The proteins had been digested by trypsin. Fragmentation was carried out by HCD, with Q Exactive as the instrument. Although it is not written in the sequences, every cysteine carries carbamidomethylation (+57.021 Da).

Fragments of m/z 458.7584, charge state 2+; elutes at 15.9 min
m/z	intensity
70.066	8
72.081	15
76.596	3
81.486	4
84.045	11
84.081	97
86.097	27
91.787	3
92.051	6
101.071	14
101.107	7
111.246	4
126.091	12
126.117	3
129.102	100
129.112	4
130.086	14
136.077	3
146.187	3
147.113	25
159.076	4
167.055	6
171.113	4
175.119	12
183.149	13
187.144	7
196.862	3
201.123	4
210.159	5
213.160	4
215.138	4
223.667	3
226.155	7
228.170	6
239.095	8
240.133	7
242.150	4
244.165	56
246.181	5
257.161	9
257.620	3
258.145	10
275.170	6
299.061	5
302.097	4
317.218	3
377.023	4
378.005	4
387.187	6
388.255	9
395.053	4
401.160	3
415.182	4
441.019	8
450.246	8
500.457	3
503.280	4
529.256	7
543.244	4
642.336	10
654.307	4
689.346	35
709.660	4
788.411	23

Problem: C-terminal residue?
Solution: Lysine, i.e. K.

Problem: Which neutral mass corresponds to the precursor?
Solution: The m/z less the proton mass (1.00728), all multiplied by 2, is 915.502 Da.

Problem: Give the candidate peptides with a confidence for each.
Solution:
  KVGEDIQK: 99%

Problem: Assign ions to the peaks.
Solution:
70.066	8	n/a
72.081	15	Imm-V
76.596	3	n/a
81.486	4	n/a
84.045	11	Imm-E-H2O
84.081	97	Imm-K-NH3
86.097	27	Imm-L/I
91.787	3	n/a
92.051	6	n/a
101.071	14	Imm-Q
101.107	7	a1
111.246	4	n/a
126.091	12	n/a
126.117	3	n/a
129.102	100	y1-H2O
129.112	4	n/a
130.086	14	y1-NH3
136.077	3	n/a
146.187	3	n/a
147.113	25	y1
159.076	4	n/a
167.055	6	n/a
171.113	4	n/a
175.119	12	n/a
183.149	13	n/a
187.144	7	n/a
196.862	3	n/a
201.123	4	n/a
210.159	5	b2-H2O
213.160	4	n/a
215.138	4	n/a
223.667	3	n/a
226.155	7	n/a
228.170	6	b2
239.095	8	n/a
240.133	7	n/a
242.150	4	n/a
244.165	56	n/a
246.181	5	n/a
257.161	9	y2-H2O
257.620	3	n/a
258.145	10	y2-NH3
275.170	6	y2
299.061	5	n/a
302.097	4	internal-GED
317.218	3	n/a
377.023	4	n/a
378.005	4	n/a
387.187	6	n/a
388.255	9	y3
395.053	4	n/a
401.160	3	n/a
415.182	4	internal-GEDI
441.019	8	n/a
450.246	8	parent-NH3²⁺
500.457	3	n/a
503.280	4	y4
529.256	7	b5
543.244	4	n/a
642.336	10	b6
654.307	4	n/a
689.346	35	y6
709.660	4	n/a
788.411	23	y7